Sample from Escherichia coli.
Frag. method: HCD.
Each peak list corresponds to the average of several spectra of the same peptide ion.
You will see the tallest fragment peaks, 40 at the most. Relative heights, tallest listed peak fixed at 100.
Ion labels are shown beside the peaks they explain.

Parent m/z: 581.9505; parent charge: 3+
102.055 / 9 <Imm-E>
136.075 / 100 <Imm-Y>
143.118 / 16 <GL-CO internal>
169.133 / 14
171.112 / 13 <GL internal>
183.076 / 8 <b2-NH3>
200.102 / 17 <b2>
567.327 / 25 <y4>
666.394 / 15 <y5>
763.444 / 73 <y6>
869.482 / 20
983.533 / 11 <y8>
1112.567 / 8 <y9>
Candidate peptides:
1. AQM(ox)DGLEGYPVYTRK, 90%
PTMs: oxidation on M3; Calculated mass: 1742.8298 Da; Protein match: Bifunctional protein PutA (putA, P09546); Species: Escherichia coli; Order taken from the database: A1-Q2, M3-L6, G8-Y9, Y12-K15